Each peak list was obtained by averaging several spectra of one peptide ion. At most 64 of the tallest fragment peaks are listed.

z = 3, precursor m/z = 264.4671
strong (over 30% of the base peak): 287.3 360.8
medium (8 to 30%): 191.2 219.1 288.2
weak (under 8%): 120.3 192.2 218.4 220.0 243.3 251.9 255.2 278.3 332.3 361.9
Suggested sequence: AFAAM(+15.99)HK
Match probability: 0.90
Mods: oxidation on M5; Intensity explained: 84%; Cleavages seen: 3 of 6; Protein match: Aspartate aminotransferase (aspC, P00509); Residues: 230-236; Species: Escherichia coli; Residues the ladder does not order: A4-K7
Fragment annotation: 251.9 -> y4++; 287.3 -> y5++; 360.8 -> y6++; 219.1 -> b2; 191.2 -> a2

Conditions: The sample material stems from Escherichia coli. The fragments were produced by CID. The fragment scans are low resolution (about ±0.5 m/z).